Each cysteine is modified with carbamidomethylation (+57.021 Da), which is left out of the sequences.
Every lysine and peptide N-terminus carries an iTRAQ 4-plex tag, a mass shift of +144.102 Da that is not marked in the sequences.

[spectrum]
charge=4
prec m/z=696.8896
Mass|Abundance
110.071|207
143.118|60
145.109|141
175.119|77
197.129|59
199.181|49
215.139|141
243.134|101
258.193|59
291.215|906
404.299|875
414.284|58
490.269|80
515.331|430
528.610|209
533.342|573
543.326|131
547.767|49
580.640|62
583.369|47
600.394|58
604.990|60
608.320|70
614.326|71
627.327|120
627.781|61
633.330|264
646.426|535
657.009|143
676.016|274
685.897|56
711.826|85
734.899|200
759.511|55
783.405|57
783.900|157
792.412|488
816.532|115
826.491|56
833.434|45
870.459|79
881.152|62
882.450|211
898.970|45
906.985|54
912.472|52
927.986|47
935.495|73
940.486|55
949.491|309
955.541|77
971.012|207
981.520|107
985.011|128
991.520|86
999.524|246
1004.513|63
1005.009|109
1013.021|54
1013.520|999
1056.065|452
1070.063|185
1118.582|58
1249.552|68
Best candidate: IVSRPEELREDDVGTGAGLLEIK, 99%
Molecular formula: C115[13C]6H206N32[15N]2O40
Theoretical neutral mass: 2783.5273 Da
Precursor error: +0.7 ppm
Share of listed intensity explained: 75%
Cleavages seen: 15 of 22
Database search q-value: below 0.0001
Protein match: T-complex protein 1 subunit gamma (Cct3, P80318)
Protein positions: 331-353
Organism: Mus musculus
Observed mass: 2783.529 Da
Peaks accounted for:
y1 291.22
y2 404.30
y3 533.34
y4 646.43
y5 759.51
y6 816.53
b1 258.19
b4 600.39
b6 826.49
b7 955.54
b11^2 734.90
b11^3 490.27
b12^2 792.41
b12^3 528.61
b14^2 870.46
b14^3 580.64
b15^3 614.33
b16^2 949.49
b16^3 633.33
b17^2 985.01
b17^3 657.01
b18^2 1013.52
b18^3 676.02
b19^2 1070.06
y3-H2O 515.33
y10-NH3^2 543.33
b4-NH3 583.37
b12-H2O^2 783.41
b12-NH3^2 783.90
b13-NH3^2 833.43
b15-NH3^2 912.47
b16-H2O^2 940.49
b18-H2O^2 1004.51
b18-NH3^2 1005.01
internal EL-CO 215.14
internal EL 243.13
whole tag 145.11

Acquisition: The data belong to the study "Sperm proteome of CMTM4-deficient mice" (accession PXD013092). The biological material was derived from Mus musculus. The sample: material: sperm; itraq mix: Cmtm4 knockout and wild type. The peptides come from proteins digested with trypsin. The peptides were measured on Q Exactive.